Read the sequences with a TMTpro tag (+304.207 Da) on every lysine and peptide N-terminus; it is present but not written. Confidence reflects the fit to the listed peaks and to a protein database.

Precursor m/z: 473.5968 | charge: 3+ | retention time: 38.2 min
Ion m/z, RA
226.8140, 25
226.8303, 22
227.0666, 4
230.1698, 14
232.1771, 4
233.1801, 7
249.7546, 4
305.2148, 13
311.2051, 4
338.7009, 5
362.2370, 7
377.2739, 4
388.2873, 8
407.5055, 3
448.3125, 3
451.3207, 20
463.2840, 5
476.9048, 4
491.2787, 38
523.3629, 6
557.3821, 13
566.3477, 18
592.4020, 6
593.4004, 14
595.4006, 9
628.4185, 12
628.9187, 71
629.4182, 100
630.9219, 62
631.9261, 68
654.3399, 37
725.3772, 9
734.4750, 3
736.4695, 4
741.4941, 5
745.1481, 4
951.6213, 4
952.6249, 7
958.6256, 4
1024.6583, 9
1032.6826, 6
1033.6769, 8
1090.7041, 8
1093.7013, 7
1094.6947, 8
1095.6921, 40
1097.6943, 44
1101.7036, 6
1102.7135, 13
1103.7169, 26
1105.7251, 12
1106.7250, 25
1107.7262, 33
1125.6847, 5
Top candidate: GEYAQDK
How sure: 98%
Modifications: only the fixed ones
Molecular formula: C50[13C]14H101N11[15N]4O20
Share of listed intensity explained: 17%
Bond coverage: 6 of 6
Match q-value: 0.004
Observed mass: 1417.769 Da
Order not fixed by the main ion series: none
Peak assignments: b2 491.2787 | b3 654.3399 | y1 451.3207 | y2 566.3477 | cleaved tag 305.2148 | b4 725.3772 | b1 362.2370 | y3-H2O 2+ 338.7009 | a2 463.2840

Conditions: Digestion enzyme: trypsin. MS used: Orbitrap Fusion Lumos.